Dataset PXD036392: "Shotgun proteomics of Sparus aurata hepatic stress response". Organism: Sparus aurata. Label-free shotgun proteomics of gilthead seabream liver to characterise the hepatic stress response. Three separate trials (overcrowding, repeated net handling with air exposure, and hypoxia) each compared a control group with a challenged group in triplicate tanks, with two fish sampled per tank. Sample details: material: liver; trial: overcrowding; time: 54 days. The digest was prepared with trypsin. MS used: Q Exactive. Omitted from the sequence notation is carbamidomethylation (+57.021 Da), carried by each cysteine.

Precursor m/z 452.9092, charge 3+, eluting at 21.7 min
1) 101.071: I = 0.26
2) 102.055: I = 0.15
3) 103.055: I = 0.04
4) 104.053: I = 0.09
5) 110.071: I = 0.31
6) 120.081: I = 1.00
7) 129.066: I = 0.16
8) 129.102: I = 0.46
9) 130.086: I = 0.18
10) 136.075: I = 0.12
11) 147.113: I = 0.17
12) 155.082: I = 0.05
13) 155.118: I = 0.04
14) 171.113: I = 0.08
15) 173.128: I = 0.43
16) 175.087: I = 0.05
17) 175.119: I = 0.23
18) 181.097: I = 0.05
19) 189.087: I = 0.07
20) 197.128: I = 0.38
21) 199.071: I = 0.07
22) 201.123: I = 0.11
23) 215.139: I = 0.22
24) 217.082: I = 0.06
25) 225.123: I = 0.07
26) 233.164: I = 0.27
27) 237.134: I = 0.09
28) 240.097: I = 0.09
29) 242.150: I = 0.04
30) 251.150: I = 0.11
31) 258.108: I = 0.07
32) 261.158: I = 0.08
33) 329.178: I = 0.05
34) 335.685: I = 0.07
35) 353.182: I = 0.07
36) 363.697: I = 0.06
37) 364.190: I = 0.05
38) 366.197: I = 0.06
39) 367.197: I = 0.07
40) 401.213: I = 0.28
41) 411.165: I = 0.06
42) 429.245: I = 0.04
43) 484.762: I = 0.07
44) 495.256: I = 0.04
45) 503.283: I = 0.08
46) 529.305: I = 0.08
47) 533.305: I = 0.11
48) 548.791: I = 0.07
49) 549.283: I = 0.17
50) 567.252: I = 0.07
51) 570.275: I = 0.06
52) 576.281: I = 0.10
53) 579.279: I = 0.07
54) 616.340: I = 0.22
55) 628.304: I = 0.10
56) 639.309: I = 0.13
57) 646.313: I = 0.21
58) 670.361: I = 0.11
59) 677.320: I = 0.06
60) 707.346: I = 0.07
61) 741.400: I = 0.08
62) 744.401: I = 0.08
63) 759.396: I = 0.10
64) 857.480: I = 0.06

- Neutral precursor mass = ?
  1355.706 Da, the result of (m/z minus 1.00728) times 3.

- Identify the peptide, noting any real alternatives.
  EIQELQSKPER
Assignment confidence: 99%
Could also be: none in contention

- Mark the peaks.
  401.213 [y3], 101.071 [imm(Q)], 175.119 [y1], 616.340 [y5], 215.139 [a2], 549.283 [y9-NH3 2+], 102.055 [a1], 529.305 [y4], 744.401 [y6], 353.182 [b3-H2O], 225.123 [b2-H2O], 484.762 [y8-H2O 2+], 548.791 [y9-H2O 2+], 363.697 [y6-H2O 2+], 857.480 [y7], 364.190 [y6-NH3 2+], 329.178 [internal LQS], 429.245 [y7 2+]
Further peaks fit a co-eluting peptide: VHSEGGFGSQGYK, charge 3, m/z 451.55; its peaks: 147.113 [y1], 237.134 [b2], 367.197 [y3], 495.256 [y4], 567.252 [b6], 639.309 [y6]